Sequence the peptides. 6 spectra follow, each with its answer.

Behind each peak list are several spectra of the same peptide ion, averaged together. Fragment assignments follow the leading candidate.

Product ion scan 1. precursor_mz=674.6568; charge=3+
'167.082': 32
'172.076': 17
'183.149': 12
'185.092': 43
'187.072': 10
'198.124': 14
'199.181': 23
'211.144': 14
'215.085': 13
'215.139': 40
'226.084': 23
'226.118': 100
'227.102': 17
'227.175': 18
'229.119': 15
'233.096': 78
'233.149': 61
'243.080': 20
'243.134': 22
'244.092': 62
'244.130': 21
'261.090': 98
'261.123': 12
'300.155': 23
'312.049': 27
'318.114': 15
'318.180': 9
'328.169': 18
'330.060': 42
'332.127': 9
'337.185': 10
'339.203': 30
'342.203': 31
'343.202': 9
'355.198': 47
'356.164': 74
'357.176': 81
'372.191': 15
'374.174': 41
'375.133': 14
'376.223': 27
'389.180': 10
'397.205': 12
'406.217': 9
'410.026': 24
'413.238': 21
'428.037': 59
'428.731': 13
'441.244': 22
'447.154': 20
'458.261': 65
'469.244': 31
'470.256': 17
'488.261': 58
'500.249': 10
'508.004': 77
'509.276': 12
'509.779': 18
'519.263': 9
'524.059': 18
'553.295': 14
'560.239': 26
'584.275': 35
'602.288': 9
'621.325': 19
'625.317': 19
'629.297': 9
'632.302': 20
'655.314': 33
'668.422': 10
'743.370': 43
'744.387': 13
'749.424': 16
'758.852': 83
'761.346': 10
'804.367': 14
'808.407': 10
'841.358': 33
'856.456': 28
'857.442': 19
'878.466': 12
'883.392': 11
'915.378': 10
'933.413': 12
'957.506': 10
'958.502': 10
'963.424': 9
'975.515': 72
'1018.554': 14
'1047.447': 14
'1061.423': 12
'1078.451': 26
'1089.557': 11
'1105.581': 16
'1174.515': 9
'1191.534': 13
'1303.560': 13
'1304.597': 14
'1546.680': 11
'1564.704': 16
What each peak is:
* 233.149 = y2
* 458.261 = y4
* 621.325 = y5
* 749.424 = y6
* 878.466 = y7
* 975.515 = y8
* 488.261 = y8²⁺
* 1089.557 = y9
* 261.090 = b2
* 374.174 = b3
* 602.288 = b5
* 804.367 = b7
* 933.413 = b8
* 1047.447 = b9
* 1564.704 = b13
* 215.139 = y2-H2O
* 343.202 = y3-H2O
* 957.506 = y8-H2O
* 243.080 = b2-H2O
* 356.164 = b3-H2O
* 469.244 = b4-H2O
* 584.275 = b5-H2O
* 655.314 = b6-H2O
* 1546.680 = b13-H2O
* 233.096 = a2
* 300.155 = int LDA
* 318.114 = int DAM
* 332.127 = int AME
* 337.185 = int PEK-H2O
* 339.203 = int PQL
* 342.203 = int LLD
* 355.198 = int PEK
* 375.133 = int MEN
* 389.180 = int YPQ
* 413.238 = int LLDA
* 447.154 = int DAME
* 743.370 = int PEKYPQ
* 958.502 = y8-H2O 13C
Ranked matches:
* EMLLDAMENPEKYPQLT (99%)
Molecular formula: C88H140N20O30S2

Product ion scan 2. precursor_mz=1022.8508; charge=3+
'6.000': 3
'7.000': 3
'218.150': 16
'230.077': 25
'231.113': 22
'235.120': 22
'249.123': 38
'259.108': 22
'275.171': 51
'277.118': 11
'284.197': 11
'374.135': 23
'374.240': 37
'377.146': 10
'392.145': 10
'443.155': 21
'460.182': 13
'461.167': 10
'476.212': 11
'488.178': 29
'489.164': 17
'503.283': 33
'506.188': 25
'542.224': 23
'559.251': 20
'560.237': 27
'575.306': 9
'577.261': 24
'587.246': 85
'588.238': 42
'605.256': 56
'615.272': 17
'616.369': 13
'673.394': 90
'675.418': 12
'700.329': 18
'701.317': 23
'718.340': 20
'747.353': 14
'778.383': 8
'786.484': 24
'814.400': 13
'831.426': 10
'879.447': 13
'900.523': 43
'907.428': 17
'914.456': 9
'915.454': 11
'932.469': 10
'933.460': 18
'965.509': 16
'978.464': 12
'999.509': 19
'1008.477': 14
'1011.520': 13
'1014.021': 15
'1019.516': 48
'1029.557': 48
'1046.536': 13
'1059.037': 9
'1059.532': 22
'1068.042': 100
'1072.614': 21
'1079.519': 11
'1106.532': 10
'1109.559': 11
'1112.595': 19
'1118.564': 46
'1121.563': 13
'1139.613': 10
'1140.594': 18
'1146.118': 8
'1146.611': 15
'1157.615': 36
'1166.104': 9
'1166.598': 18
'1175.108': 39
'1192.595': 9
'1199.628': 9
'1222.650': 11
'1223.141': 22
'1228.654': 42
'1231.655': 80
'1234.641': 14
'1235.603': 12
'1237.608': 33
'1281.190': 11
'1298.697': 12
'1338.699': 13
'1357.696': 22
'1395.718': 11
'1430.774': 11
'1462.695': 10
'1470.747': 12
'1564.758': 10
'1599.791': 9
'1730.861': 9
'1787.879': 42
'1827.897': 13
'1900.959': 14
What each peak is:
* 275.171 = y3
* 374.240 = y4
* 503.283 = y5
* 616.369 = y6
* 673.394 = y7
* 900.523 = y9
* 1157.615 = y11
* 1228.654 = y12
* 1357.696 = y13
* 1730.861 = y17
* 1787.879 = y18
* 1900.959 = y19
* 1068.042 = y21²⁺
* 1118.564 = y22²⁺
* 1175.108 = y23²⁺
* 1231.655 = y24²⁺
* 1281.190 = y25²⁺
* 1395.718 = y27²⁺
* 277.118 = b2
* 392.145 = b3
* 506.188 = b4
* 605.256 = b5
* 718.340 = b6
* 831.426 = b7
* 932.469 = b8
* 1139.613 = y11-H2O
* 1140.594 = y11-NH3
* 1059.037 = y21-H2O²⁺
* 1059.532 = y21-NH3²⁺
* 1109.559 = y22-H2O²⁺
* 1166.104 = y23-H2O²⁺
* 1222.650 = y24-H2O²⁺
* 1223.141 = y24-NH3²⁺
* 259.108 = b2-H2O
* 374.135 = b3-H2O
* 488.178 = b4-H2O
* 489.164 = b4-NH3
* 587.246 = b5-H2O
* 700.329 = b6-H2O
* 701.317 = b6-NH3
* 814.400 = b7-NH3
* 914.456 = b8-H2O
* 915.454 = b8-NH3
* 1011.520 = b9-H2O
* 1564.758 = b15-NH3
* 249.123 = a2
* 577.261 = a5
* 230.077 = int DN
* 235.120 = int PH
* 284.197 = int IGL
* 377.146 = int FDN
* 476.212 = int FDNV
* 1166.598 = y23-H2O²⁺ 13C
Ranked matches:
* EFDNVLLTPHIGGSTQEAQENIGLEVAGK (99%)
Molecular formula: C133H212N36O47

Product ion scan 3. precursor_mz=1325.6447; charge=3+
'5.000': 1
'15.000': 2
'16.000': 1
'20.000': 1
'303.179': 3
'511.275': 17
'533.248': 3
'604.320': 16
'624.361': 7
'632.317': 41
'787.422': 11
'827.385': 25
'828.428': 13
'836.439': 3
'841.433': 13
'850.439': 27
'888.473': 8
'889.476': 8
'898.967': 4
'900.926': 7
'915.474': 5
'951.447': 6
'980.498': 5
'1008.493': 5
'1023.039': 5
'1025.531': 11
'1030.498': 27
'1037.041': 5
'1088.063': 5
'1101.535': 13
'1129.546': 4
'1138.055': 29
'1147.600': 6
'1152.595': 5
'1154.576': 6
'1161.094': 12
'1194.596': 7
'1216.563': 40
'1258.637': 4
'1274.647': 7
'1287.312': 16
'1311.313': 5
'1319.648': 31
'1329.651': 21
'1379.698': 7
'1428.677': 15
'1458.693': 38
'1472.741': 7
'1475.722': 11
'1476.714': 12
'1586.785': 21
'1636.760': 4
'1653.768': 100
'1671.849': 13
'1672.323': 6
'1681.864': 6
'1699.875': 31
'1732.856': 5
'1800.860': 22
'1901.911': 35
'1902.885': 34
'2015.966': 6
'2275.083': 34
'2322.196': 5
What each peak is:
* 303.179 = y2
* 511.275 = y4
* 624.361 = y5
* 787.422 = y6
* 888.473 = y7
* 1025.531 = y8
* 1154.576 = y9
* 1653.768 = y14
* 827.385 = y14²⁺
* 1800.860 = y15
* 900.926 = y15²⁺
* 1901.911 = y16
* 951.447 = y16²⁺
* 2275.083 = y19
* 1138.055 = y19²⁺
* 1194.596 = y20²⁺
* 1258.637 = y21²⁺
* 1379.698 = y23²⁺
* 1472.741 = y25²⁺
* 1671.849 = y29²⁺
* 1287.312 = y33³⁺
* 1088.063 = b19²⁺
* 2322.196 = b20
* 1274.647 = b22²⁺
* 1475.722 = b26²⁺
* 1732.856 = b30²⁺
* 1008.493 = y8-NH3
* 1636.760 = y14-NH3
* 1129.546 = y19-NH3²⁺
* 1428.677 = y24-NH3²⁺
* 1152.595 = b20-H2O²⁺
* 1319.648 = precursor-H2O³⁺
* 889.476 = y7 13C
* 1672.323 = y29²⁺ 13C
* 1902.885 = y16 13C
Ranked matches:
* DRFN[Deamidated]VPVSDADIEKLPYITFPEGSEEHTYLHAQR (90%)
* DRFNVPVSDADIEKLPYITFPEGSEEHTYLHAQ[Deamidated]R (5%)
Molecular formula: C178H264N46O58

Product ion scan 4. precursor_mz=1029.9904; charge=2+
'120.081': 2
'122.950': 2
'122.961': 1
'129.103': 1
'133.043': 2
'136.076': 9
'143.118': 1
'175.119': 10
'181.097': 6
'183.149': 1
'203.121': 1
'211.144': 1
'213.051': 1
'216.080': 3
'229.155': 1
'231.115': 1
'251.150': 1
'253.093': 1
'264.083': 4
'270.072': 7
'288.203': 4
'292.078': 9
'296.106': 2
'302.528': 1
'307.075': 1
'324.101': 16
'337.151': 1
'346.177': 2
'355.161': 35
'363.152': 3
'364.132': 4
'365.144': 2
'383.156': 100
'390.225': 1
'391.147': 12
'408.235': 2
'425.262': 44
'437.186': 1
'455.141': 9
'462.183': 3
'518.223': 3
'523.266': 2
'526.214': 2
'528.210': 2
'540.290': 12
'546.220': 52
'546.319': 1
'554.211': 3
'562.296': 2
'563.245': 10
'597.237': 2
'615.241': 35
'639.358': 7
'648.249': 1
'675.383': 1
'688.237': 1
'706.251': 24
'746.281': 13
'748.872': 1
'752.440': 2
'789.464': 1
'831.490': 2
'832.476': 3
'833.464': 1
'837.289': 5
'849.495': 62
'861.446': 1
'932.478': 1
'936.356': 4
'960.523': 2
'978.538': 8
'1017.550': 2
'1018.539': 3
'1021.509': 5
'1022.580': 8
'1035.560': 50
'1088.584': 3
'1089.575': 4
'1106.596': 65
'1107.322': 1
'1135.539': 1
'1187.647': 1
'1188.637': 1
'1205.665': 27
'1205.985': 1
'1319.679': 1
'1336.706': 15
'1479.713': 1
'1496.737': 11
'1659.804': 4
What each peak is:
* 175.119 = y1
* 288.203 = y2
* 425.262 = y3
* 540.290 = y4
* 639.358 = y5
* 752.440 = y6
* 849.495 = y7
* 978.538 = y8
* 1035.560 = y9
* 1106.596 = y10
* 1205.665 = y11
* 1336.706 = y12
* 1496.737 = y13
* 748.872 = y13²⁺
* 1659.804 = y14
* 563.245 = b5
* 408.235 = y3-NH3
* 523.266 = y4-NH3
* 831.490 = y7-H2O
* 832.476 = y7-NH3
* 960.523 = y8-H2O
* 1017.550 = y9-H2O
* 1018.539 = y9-NH3
* 1088.584 = y10-H2O
* 1089.575 = y10-NH3
* 1187.647 = y11-H2O
* 1188.637 = y11-NH3
* 1319.679 = y12-NH3
* 1479.713 = y13-NH3
* 213.051 = b2-NH3
* 270.072 = b3-NH3
* 383.156 = b4-NH3
* 546.220 = b5-NH3
* 706.251 = b6-NH3
* 837.289 = b7-NH3
* 936.356 = b8-NH3
* 183.149 = int PI-CO
* 203.121 = int MV-CO
* 211.144 = int PI
* 231.115 = int MV
* 251.150 = int HI
* 253.093 = int DH
* 264.083 = int C[Carbamidomethyl]M-CO
* 292.078 = int C[Carbamidomethyl]M
* 296.106 = int YC[Carbamidomethyl]-CO
* 324.101 = int YC[Carbamidomethyl]
* 355.161 = int AGEP
* 391.147 = int C[Carbamidomethyl]MV
* 437.186 = int IYC[Carbamidomethyl]
* 455.141 = int YC[Carbamidomethyl]M
* 462.183 = int C[Carbamidomethyl]MVA
* 554.211 = int YC[Carbamidomethyl]MV
* 562.296 = int PIVDH
* 675.383 = int PIVDHI
* 133.043 = imm C(cam)
* 136.076 = imm Y
Ranked matches:
* DNGIYC[Carbamidomethyl]MVAGEPIVDHIR (99%)
Molecular formula: C88H139N25O28S2

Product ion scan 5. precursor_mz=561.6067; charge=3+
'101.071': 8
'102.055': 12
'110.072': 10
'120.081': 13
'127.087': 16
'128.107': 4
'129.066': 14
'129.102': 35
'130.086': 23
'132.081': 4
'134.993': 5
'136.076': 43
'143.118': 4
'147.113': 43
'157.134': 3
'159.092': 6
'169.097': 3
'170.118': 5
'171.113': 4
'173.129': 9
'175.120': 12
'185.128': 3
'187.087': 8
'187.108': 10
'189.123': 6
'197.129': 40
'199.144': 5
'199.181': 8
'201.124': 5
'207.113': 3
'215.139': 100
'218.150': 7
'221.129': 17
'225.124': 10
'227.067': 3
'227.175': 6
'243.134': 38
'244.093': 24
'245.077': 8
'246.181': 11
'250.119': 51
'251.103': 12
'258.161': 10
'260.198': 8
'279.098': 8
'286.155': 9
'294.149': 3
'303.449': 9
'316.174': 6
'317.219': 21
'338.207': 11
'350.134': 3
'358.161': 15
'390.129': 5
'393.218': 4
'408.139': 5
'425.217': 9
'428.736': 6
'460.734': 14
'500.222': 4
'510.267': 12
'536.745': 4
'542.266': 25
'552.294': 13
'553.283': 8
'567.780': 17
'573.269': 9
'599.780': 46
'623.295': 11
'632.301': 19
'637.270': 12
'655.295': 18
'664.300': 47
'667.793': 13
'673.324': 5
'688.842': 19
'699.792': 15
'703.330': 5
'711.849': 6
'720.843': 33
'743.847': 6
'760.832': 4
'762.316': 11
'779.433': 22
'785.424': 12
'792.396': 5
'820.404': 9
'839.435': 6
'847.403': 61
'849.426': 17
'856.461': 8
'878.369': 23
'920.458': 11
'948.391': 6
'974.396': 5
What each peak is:
* 147.113 = y1
* 260.198 = y2
* 317.219 = y3
* 792.396 = y7
* 849.426 = y8
* 425.217 = y8²⁺
* 920.458 = y9
* 460.734 = y9²⁺
* 542.266 = y10²⁺
* 599.780 = y11²⁺
* 664.300 = y12²⁺
* 720.843 = y13²⁺
* 243.134 = b2
* 129.102 = y1-H2O
* 130.086 = y1-NH3
* 785.424 = y8-CH4SO
* 393.218 = y8-CH4SO²⁺
* 856.461 = y9-CH4SO
* 428.736 = y9-CH4SO²⁺
* 510.267 = y10-CH4SO²⁺
* 567.780 = y11-CH4SO²⁺
* 632.301 = y12-CH4SO²⁺
* 655.295 = y12-H2O²⁺
* 688.842 = y13-CH4SO²⁺
* 225.124 = b2-H2O
* 338.207 = b3-H2O
* 102.055 = a1
* 215.139 = a2
* 101.071 = int AG-CO
* 129.066 = int AG
* 143.118 = int GL-CO
* 171.113 = int GL
* 199.181 = int IL-CO
* 227.067 = int ED-H2O
* 227.175 = int IL
* 245.077 = int ED
* 251.103 = int DY-CO
* 279.098 = int DY
* 350.134 = int DYA
* 358.161 = int LED
* 390.129 = int EDY-H2O
* 408.139 = int EDY
* 136.076 = imm Y
Ranked matches:
* EILEDYAGGM[Oxidation]RDGLK (99%)
Molecular formula: C71H115N19O26S

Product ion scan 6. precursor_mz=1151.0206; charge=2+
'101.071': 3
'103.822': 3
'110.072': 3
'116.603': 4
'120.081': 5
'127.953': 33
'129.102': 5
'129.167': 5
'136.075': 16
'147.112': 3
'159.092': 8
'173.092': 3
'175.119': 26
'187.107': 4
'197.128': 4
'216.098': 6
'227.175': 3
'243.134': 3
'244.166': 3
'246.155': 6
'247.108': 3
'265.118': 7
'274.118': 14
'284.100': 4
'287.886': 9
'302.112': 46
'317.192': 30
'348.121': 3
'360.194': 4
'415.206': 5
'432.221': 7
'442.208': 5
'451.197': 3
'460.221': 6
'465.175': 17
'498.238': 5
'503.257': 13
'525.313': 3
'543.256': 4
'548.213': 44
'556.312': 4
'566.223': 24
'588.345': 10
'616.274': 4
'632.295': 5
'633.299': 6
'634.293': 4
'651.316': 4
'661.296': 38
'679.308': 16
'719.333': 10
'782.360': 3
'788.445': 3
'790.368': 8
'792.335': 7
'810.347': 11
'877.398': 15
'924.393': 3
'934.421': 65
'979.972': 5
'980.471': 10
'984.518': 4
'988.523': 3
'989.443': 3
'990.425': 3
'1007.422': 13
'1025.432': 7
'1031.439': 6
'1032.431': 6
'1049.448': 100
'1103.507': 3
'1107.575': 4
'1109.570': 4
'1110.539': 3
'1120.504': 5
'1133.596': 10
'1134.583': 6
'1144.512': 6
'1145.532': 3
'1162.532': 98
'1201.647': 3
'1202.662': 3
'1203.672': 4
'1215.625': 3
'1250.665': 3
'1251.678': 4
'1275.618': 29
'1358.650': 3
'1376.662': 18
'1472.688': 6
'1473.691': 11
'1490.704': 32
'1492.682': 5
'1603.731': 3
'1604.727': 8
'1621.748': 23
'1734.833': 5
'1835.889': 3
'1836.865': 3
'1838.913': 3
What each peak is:
* 175.119 = y1
* 246.155 = y2
* 317.192 = y3
* 432.221 = y4
* 503.257 = y5
* 632.295 = y6
* 719.333 = y7
* 790.368 = y8
* 877.398 = y9
* 934.421 = y10
* 1049.448 = y11
* 1162.532 = y12
* 1275.618 = y13
* 1376.662 = y14
* 1836.865 = y18
* 302.112 = b2
* 465.175 = b3
* 566.223 = b4
* 679.308 = b5
* 810.347 = b6
* 1031.439 = y11-H2O
* 1032.431 = y11-NH3
* 1144.512 = y12-H2O
* 1358.650 = y14-H2O
* 1473.691 = y15-H2O
* 1604.727 = y16-H2O
* 284.100 = b2-H2O
* 548.213 = b4-H2O
* 661.296 = b5-H2O
* 792.335 = b6-H2O
* 274.118 = a2
* 651.316 = a5
* 782.360 = a6
* 216.098 = int GSA
* 227.175 = int II
* 247.108 = int YT-H2O
* 265.118 = int YT
* 348.121 = int MN[Deamidated]T
* 451.197 = int WYT
* 136.075 = imm Y
* 159.092 = imm W
* 1145.532 = y12-H2O 13C
Ranked matches:
* DWYTLMN[Deamidated]TIIN[Deamidated]GSASEADAAR (99%)
Molecular formula: C98H149N25O37S

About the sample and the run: The sample material stems from Escherichia coli. Spectra were acquired by HCD fragmentation.